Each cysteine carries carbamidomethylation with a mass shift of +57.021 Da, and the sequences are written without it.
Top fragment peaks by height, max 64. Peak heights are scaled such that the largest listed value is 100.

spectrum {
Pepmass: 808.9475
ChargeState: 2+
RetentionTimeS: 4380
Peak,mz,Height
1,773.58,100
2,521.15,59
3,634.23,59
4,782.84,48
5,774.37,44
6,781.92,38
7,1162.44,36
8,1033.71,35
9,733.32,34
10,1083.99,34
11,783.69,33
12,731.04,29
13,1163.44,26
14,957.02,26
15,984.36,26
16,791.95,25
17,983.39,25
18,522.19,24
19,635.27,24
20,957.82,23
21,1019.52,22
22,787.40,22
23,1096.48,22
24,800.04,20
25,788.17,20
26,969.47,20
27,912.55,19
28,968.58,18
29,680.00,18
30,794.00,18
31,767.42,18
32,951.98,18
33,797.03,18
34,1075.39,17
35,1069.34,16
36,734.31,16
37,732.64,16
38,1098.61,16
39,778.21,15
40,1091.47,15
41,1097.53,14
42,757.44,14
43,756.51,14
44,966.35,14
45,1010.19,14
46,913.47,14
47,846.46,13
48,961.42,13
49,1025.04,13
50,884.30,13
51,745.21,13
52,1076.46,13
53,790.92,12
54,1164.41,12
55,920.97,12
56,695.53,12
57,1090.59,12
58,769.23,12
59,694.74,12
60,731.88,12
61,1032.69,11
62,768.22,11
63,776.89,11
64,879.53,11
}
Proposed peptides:
1. LDILSNDLVINM(ox)LK	very strong, 99%
Modified residues: oxidation on M12; Monoisotopic mass: 1615.8855 Da; Precursor error: -3.1 ppm; Bonds covered: 8 of 13; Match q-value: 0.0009; Measured neutral mass: 1615.880 Da
Peak labels: y4 at 521.15, y4 isotope at 522.19, y5 at 634.23, y5 isotope at 635.27, y12++ at 694.74, y6 at 733.32, y6 isotope at 734.31, prec-H2O++ at 800.04, y7 at 846.46, b8 at 884.30, y8 at 961.42, b9-NH3 at 966.35, b9 at 983.39, y9 at 1075.39, y9 isotope at 1076.46, b10 at 1096.48, b10 isotope at 1097.53, y10 at 1162.44, y10 isotope at 1163.44

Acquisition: Experimental condition: material: liver. The sample was digested using trypsin. Peptides were fragmented with CID. Fragment masses are of low resolution, good to about 0.5 m/z.